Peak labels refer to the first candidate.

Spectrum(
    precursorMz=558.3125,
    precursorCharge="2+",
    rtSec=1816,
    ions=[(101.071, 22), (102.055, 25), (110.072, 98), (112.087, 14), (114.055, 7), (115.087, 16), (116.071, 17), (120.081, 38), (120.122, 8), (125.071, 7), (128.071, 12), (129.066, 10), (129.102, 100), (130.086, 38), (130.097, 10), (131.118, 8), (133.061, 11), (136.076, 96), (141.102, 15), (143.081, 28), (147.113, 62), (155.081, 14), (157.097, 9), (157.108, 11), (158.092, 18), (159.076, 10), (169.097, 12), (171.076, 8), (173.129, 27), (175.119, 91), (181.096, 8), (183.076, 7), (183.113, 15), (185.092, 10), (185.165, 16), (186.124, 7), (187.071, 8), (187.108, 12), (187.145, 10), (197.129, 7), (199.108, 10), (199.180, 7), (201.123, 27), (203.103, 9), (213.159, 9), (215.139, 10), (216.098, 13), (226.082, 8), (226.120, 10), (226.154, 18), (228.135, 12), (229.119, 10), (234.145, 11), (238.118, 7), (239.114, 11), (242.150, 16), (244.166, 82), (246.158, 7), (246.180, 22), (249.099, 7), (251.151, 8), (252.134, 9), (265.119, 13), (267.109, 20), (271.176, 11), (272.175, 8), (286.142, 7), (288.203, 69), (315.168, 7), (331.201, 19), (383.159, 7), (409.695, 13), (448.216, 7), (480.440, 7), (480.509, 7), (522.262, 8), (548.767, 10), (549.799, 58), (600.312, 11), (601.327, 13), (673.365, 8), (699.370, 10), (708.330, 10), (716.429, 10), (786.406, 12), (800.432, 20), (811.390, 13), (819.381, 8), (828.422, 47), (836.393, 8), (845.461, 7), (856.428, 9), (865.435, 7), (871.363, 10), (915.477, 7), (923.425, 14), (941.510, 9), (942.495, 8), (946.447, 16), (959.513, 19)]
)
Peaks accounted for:
175.119 → y1
288.203 → y2
716.429 → y6
845.461 → y7
959.513 → y8
600.312 → b5
699.370 → b6
828.422 → b7
941.510 → b8
157.108 → y1-18
158.092 → y1-17
271.176 → y2-17
942.495 → y8-17
811.390 → b7-17
549.799 → parent-17^2
102.055 → E immonium
112.087 → R-17 immonium
Peptide: RNEVTVELR (99%)
Modified residues: none
Molecular formula: C46H82N16O16
Bonds covered: 7 of 8
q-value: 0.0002
From protein: Karyopherin alpha 3 (Kap-alpha3, O76522)
Protein's organism: Drosophila melanogaster
Measured neutral mass: 1114.610 Da
Stretches of unproven order: V4-T5

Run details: The sample material stems from Drosophila melanogaster. The protease used was trypsin. Precursors were fragmented using HCD; instrument: Q Exactive.